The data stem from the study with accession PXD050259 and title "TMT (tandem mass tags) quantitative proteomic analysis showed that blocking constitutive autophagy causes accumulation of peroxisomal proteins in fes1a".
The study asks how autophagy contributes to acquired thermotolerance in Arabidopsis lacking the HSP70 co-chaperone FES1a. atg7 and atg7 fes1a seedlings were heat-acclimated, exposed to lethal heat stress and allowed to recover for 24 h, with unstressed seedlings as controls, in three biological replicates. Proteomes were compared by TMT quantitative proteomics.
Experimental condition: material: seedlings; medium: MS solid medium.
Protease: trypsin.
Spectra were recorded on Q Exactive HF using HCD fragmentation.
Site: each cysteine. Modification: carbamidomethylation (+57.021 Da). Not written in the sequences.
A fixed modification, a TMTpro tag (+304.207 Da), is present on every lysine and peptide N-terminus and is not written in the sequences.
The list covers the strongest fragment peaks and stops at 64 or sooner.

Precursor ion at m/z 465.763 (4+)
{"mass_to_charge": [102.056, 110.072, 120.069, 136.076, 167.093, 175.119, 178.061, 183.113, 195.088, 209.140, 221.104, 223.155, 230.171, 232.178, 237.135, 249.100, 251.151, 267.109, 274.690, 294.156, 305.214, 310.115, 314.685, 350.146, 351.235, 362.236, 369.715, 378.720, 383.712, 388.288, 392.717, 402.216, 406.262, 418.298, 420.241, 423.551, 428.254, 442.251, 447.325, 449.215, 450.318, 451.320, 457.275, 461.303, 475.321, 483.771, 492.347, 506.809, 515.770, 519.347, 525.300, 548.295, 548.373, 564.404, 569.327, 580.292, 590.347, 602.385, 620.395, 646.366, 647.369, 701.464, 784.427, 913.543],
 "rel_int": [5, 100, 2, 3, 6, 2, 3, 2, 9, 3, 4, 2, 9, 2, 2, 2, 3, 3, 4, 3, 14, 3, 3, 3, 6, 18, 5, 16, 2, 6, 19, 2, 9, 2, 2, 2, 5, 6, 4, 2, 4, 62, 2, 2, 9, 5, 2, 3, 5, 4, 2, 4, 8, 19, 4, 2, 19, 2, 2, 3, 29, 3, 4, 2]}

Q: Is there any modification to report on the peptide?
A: Yes, report oxidation on M7.

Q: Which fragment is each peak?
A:
451.320  y1+ +K
564.404  y2+ +L
701.464  y3+ +H
351.235  y3++
362.236  b1+ +G
475.321  b2+ +L
590.347  b3+ +D
647.369  b4+ +G
784.427  b5+ +H
392.717  b5++
442.251  b6++ +V
515.770  b7++ +M(ox)
580.292  b8++ +E
913.543  y5-CH4SO+
383.712  b5-H2O++
447.325  a2+
167.093  int. GH-CO
195.088  int. GH
209.140  int. HV-CO
223.155  int. HL-CO
237.135  int. HV
249.100  int. EH-H2O
251.151  int. HL
267.109  int. EH
294.156  int. GHV
310.115  int. DGH
102.056  Imm-E
110.072  Imm-H
305.214  intact tag

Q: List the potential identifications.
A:
1. GLDGHVM(ox)EHLK [0.99]

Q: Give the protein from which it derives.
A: AT4G23670 protein (At4g23670, Q9SUR0), residues 86 to 96 (other genes whose proteins hold it: 1).